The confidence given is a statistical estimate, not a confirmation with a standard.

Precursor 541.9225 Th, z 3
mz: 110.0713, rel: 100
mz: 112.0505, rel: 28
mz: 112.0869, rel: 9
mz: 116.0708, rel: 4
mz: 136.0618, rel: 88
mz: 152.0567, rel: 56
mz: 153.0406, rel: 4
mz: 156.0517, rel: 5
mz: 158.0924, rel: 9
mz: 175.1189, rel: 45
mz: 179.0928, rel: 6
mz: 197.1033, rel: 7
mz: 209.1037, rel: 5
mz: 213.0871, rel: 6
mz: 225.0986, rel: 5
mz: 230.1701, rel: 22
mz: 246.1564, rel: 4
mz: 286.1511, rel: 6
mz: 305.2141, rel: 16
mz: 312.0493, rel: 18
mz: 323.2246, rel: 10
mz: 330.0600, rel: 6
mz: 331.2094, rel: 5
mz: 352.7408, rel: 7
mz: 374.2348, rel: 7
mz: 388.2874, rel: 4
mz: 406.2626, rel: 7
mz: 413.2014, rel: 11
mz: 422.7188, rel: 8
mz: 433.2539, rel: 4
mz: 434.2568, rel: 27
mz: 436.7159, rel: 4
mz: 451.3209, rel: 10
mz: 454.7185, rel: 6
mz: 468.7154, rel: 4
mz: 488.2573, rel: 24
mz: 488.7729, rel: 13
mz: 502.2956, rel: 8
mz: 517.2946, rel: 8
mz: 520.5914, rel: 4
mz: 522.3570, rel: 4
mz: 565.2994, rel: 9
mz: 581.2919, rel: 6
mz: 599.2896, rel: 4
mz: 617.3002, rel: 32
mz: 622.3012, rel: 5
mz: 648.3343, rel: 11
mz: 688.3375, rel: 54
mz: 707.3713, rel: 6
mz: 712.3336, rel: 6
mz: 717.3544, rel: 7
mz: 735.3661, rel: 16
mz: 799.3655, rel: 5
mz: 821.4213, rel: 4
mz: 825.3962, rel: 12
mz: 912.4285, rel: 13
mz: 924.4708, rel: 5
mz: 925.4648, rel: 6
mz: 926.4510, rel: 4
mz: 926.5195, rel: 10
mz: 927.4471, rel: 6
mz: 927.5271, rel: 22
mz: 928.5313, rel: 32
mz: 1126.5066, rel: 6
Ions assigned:
m/z 110.0713: immonium H
m/z 112.0869: immonium R-17
m/z 158.0924: y1-17
m/z 175.1189: y1
m/z 197.1033: internal SH-28
m/z 209.1037: internal HA
m/z 225.0986: internal SH
m/z 286.1511: y2-17
m/z 305.2141: intact tag
m/z 406.2626: a1
m/z 413.2014: y7^2+
m/z 434.2568: b1
m/z 468.7154: b5^2+
m/z 488.2573: y4
m/z 517.2946: b2-64
m/z 520.5914: precursor-64^3+
m/z 581.2919: b2
m/z 599.2896: y5-18
m/z 617.3002: y5
m/z 648.3343: b3-64
m/z 688.3375: y6
m/z 712.3336: b3
m/z 735.3661: b4-64
m/z 799.3655: b4
m/z 825.3962: y7
m/z 912.4285: y8
m/z 1126.5066: y10-64
Possible peptides:
- [+304.2071]-EM[+15.9949]MSHAEGQQR	tentative
- [+304.2071]-EMM[+15.9949]SHAEGQQR	tentative
Source protein: Oxysterol-binding protein-related protein 11 (OSBPL11, Q9BXB4); Residues: 222-232; Neutral mass: 1622.746 Da

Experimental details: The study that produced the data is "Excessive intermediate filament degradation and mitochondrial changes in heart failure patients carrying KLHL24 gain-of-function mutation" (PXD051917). The sample was prepared from Homo sapiens. Protein cleavage by trypsin. The mass spectrometer used was Orbitrap Exploris 480, with HCD as the fragmentation method.